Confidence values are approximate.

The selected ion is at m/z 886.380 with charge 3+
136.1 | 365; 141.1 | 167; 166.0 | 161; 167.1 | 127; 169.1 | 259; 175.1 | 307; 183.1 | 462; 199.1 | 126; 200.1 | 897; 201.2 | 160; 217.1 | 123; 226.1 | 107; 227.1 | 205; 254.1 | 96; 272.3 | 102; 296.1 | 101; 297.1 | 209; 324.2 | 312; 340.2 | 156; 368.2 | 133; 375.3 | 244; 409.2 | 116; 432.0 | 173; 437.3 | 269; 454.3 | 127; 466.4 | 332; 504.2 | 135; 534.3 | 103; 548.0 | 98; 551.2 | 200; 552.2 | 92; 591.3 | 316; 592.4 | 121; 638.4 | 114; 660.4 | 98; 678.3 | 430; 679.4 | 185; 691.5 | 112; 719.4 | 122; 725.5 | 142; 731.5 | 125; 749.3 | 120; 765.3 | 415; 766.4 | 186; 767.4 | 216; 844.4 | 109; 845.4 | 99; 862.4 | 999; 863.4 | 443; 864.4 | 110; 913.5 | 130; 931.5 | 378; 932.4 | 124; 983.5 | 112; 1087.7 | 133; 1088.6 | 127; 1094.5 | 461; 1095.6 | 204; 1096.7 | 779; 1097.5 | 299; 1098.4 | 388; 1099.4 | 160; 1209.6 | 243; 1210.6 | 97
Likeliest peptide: AQPAPPELNSESEDYS[Phospho]PSSSETVR
Est. probability: 0.98
PTMs: phosphorylation on S16; Elemental formula: C107H166N29O48P; Intensity explained: 64%; Source protein: Serine/threonine-protein kinase DCLK1 (Dclk1, Q9JLM8); Location: 727-750; Organism: Mus musculus; Residues the ladder does not order: A1-Q2, P5-E7, L8-S16, T22-V23
Peak annotations: y1 at 175.1, y3 at 375.3, y4 at 504.2, y5 at 591.3, y6 at 678.3, y7 at 765.3, y8 at 862.4, y8++ at 432.0, b2 at 200.1, b3 at 297.1, b4 at 368.2, b7 at 691.5, y8-H2O at 844.4, y9-H3PO4 at 931.5, y9-H3PO4++ at 466.4, y10-H3PO4 at 1094.5, y10-H3PO4++ at 548.0, y11-H3PO4 at 1209.6, b2-NH3 at 183.1, a5 at 437.3, a6 at 534.3, y20-H3PO4++ or y19++ at 1096.7, imm. Y at 136.1, y5 isotope at 592.4, y6 isotope at 679.4, y7 isotope at 766.4, y8 isotope at 863.4, y9-H3PO4 isotope at 932.4, y10-H3PO4 isotope at 1095.6, y11-H3PO4 isotope at 1210.6

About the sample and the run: The sample originates from Mus musculus. Instrument used: Orbitrap Fusion Lumos. Expect fragment mass errors of up to 0.5 m/z.